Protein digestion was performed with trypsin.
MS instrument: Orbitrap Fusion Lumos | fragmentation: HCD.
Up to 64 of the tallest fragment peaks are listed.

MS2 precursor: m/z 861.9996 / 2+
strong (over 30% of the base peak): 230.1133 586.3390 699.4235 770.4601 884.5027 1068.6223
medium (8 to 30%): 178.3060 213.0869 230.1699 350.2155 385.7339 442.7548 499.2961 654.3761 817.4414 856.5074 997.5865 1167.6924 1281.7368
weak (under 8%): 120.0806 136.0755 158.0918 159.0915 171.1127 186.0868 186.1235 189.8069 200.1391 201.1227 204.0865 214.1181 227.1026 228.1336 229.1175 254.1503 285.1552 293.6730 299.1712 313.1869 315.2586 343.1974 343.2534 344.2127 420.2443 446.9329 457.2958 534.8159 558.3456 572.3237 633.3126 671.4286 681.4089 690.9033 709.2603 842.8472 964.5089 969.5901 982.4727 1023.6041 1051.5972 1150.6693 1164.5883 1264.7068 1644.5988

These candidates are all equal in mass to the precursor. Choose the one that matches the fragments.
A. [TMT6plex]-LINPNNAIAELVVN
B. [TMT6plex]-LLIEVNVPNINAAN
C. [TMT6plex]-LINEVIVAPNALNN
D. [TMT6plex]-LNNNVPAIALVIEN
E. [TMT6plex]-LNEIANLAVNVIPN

Answer: E

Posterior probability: 0.99
Marked peaks: int. AN-CO (158.0918) | int. AV (171.1127) | int. AN (186.0868) | int. VN-CO (186.1235) | int. NL-CO (200.1391) | y2-NH3 (213.0869) | int. VN (214.1181) | int. NL (228.1336) | y2 (230.1133) | whole tag (230.1699) | int. AVN (285.1552) | int. IAN (299.1712) | int. VNV (313.1869) | a1 (315.2586) | y3 (343.1974) | b1 (343.2534) | b2 (457.2958) | a3 (558.3456) | b3 (586.3390) | a4 (671.4286) | b4-H2O (681.4089) | b4 (699.4235) | b5 (770.4601) | a6 (856.5074) | b6 (884.5027) | a7 (969.5901) | b7 (997.5865) | b8-NH3 (1051.5972) | b8 (1068.6223) | b9-NH3 (1150.6693) | b9 (1167.6924) | b10-NH3 (1264.7068) | b10 (1281.7368)